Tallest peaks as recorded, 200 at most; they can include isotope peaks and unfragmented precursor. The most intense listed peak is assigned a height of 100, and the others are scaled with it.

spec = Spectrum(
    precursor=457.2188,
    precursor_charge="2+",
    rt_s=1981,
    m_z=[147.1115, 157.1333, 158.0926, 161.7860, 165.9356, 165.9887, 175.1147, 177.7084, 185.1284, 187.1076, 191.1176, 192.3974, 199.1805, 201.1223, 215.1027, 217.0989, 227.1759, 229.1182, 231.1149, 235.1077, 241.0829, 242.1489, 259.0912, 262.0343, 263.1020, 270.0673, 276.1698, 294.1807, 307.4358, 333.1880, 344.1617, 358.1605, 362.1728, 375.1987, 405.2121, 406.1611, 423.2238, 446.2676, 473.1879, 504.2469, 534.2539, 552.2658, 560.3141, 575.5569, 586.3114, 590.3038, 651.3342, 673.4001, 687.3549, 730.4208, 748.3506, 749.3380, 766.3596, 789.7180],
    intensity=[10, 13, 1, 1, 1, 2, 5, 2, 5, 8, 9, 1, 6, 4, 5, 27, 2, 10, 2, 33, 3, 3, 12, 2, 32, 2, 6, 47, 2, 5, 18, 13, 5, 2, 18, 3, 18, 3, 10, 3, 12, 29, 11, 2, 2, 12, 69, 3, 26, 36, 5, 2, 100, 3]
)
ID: FDVEEFK - very strong
Modified residues: none
Elemental formula: C43H60N8O14
Precursor mass error: +0.2 ppm
Intensity explained: 71%
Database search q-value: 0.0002
Precursor neutral mass: 912.423 Da
Labelled peaks:
y1 147.1115
internal DV-CO 187.1076
internal VE-CO 201.1223
internal DV 215.1027
internal VE 229.1182
a2 235.1077
internal EE-H2O 241.0829
internal EE 259.0912
b2 263.1020
y2-H2O 276.1698
y2 294.1807
b3-H2O 344.1617
internal VEE 358.1605
b3 362.1728
y3-H2O 405.2121
internal EEF 406.1611
y3 423.2238
internal DVEE 473.1879
y4-H2O 534.2539
y4 552.2658
y5 651.3342
y6-H2O 748.3506
y6-NH3 749.3380
y6 766.3596
Another precursor seems to contribute: ALGLNIGTR, 2+, precursor 457.77. Ions: b2 185.1284, b3 242.1489, y3 333.1880, y5 560.3141, y6 673.4001, y7 730.4208

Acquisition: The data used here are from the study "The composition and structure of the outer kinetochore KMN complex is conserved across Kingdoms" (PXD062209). The sample derives from Arabidopsis thaliana. The protein sample was treated with trypsin for digestion. Spectrometer: Q Exactive.